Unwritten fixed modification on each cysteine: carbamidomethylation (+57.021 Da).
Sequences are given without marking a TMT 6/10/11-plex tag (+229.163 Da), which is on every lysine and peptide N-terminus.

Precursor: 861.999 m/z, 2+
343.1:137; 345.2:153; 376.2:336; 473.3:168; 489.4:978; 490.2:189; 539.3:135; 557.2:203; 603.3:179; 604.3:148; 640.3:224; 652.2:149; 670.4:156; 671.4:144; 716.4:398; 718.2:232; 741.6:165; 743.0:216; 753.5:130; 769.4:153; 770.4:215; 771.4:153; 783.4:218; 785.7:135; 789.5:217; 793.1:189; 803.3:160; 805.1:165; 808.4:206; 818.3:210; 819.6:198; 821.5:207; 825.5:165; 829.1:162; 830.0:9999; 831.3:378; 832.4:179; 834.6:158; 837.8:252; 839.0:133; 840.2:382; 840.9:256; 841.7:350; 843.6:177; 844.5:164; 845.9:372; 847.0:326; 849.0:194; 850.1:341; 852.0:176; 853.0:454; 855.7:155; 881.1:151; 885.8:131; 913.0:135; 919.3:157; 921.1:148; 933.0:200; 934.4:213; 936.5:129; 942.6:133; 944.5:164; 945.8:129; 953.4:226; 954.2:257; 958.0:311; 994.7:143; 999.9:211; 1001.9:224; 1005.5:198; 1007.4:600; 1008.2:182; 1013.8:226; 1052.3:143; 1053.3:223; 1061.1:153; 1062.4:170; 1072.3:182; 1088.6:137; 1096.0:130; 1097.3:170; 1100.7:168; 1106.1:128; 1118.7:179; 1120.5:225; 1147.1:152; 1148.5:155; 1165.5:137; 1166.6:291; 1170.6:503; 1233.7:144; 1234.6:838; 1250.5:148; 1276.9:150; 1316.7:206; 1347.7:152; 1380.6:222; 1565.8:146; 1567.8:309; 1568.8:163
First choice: LM[Oxidation]LISMANDLK
ID confidence: 0.90
Also possible: nothing close
PTMs: oxidation on M2
Chemical formula: C70[13C]8H137N15[15N]2O21S2
Calculated mass: 1721.9825 Da
Matched intensity: 15%
Bonds covered: 7 of 10
From protein: Dehydrogenase/reductase SDR family member 7 (DHRS7, Q9Y394)
Organism: Homo sapiens
Ion assignments:
376.2: y1
489.4: y2
716.4: b4
718.2: y4
789.5: y5
853.0: p-H2O^2+
934.4: b6
1007.4: y7
1120.5: y8
1234.6: b9
1380.6: y10

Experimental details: The sample was sourced from Homo sapiens. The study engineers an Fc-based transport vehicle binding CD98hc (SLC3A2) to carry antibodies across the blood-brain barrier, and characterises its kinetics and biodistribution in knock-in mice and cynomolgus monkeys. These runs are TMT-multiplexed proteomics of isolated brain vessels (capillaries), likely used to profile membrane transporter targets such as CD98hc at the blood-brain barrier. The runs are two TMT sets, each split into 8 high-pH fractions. The digestion used trypsin. The measurements used Orbitrap Fusion as the mass spectrometer and CID for fragmentation. Expect fragment mass errors of up to 0.5 m/z.